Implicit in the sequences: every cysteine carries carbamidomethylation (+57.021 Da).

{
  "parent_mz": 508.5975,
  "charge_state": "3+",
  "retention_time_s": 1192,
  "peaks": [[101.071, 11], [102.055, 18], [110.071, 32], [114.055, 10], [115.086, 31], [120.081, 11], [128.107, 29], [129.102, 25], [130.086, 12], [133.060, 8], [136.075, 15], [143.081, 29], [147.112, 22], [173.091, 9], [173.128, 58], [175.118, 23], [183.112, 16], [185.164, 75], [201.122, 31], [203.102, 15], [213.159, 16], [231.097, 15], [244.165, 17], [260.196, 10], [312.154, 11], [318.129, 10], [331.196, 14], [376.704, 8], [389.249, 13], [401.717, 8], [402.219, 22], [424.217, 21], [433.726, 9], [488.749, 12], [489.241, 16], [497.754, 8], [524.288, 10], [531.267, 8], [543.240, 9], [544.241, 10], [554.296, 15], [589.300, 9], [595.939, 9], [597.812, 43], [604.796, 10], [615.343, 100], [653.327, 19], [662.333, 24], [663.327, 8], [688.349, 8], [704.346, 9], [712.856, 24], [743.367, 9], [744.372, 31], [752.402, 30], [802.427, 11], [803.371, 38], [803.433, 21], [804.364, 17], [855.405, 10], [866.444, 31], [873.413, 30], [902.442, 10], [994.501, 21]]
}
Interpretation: VTESLQNHPETIR (confident)
Molecular formula: C64H106N20O23
Error: -2.2 ppm
Bonds covered: 10 of 12
Protein match: Uncharacterized protein LOC116293538 isoform X1 (LOC116293538, A0A6P8HKE0)
Residues: 243-255
Residues whose order the peaks leave open: P9-E10, T11-I12
Assignments:
101.07	Imm-Q
102.06	Imm-E
110.07	Imm-H
173.13	a2
175.12	y1
183.11	b2-H2O
201.12	b2
203.10	int(TE-CO)
231.10	int(TE)
312.15	b3-H2O
318.13	int(TES)
376.70	y6++
389.25	y3
433.73	y7++
488.75	y8-H2O++
489.24	y8-NH3++
497.75	y8++
554.30	y9++
589.30	y10-NH3++
597.81	y10++
615.34	y5
653.33	y11-H2O++
662.33	y11++
704.35	y12-NH3++
712.86	y12++
752.40	y6
866.44	y7
994.50	y8

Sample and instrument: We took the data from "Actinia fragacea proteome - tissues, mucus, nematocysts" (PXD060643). Sampled organism(s): Actinia fragacea. Experimental condition: extract: SDT buffer protein extract, trypsin digest. The proteins were cleaved with trypsin. Spectra from Q Exactive HF, fragmentation method HCD.